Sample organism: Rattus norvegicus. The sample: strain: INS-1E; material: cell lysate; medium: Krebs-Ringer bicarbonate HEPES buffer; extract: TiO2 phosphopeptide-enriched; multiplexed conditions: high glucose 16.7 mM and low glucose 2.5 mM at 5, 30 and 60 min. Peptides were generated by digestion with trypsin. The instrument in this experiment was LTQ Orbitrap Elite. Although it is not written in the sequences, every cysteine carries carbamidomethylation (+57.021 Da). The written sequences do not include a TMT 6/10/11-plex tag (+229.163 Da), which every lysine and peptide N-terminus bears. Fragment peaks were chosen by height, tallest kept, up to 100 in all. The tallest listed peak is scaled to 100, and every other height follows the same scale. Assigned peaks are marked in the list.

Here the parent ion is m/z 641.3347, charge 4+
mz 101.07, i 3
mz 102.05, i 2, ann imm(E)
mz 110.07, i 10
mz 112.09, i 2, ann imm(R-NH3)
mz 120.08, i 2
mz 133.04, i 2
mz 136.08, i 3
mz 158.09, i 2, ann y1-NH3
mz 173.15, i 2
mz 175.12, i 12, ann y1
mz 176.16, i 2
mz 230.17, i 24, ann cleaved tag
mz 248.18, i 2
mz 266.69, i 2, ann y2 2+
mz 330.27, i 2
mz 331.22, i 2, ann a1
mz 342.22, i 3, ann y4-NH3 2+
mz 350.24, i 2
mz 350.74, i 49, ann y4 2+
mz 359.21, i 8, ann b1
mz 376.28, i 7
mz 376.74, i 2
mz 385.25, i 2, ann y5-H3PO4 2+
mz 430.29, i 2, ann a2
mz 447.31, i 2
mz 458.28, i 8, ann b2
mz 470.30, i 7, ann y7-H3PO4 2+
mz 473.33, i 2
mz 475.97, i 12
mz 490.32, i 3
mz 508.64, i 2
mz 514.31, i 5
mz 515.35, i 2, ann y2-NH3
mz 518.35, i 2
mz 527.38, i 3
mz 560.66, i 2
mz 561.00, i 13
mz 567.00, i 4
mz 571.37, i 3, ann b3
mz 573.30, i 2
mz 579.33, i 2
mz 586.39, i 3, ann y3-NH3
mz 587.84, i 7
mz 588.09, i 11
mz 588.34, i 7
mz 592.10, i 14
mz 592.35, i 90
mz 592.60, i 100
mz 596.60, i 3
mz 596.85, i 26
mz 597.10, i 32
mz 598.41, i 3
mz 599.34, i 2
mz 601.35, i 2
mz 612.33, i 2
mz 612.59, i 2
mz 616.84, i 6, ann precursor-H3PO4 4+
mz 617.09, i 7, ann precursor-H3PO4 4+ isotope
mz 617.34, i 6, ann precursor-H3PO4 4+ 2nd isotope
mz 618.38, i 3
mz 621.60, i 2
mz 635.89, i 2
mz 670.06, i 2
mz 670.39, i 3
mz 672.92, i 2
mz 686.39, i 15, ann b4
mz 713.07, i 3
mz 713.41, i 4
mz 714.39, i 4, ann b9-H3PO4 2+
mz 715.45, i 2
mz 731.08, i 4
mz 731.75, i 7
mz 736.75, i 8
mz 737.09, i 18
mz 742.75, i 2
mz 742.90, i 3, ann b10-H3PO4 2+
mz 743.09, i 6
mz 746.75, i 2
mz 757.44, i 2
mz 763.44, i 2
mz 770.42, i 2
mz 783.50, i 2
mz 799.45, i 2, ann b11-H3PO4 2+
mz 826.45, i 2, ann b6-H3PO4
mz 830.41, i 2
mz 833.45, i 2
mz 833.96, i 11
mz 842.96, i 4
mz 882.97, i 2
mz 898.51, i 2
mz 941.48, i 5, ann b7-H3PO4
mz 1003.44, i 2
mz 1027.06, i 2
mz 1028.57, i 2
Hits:
* EVLDAS[Phospho]DKEGLS[Phospho]PAKR: almost certain
PTMs: phosphorylation on S6 and phosphorylation on S12
Chemical formula: C96[13C]12H185N24[15N]3O39P2
Calculated monoisotopic mass: 2561.3112 Da
Matched intensity: 27%
Bond coverage: 7 of 15
Measured neutral mass: 2561.310 Da
Order not shown by the fragments: A5-S12, P13-A14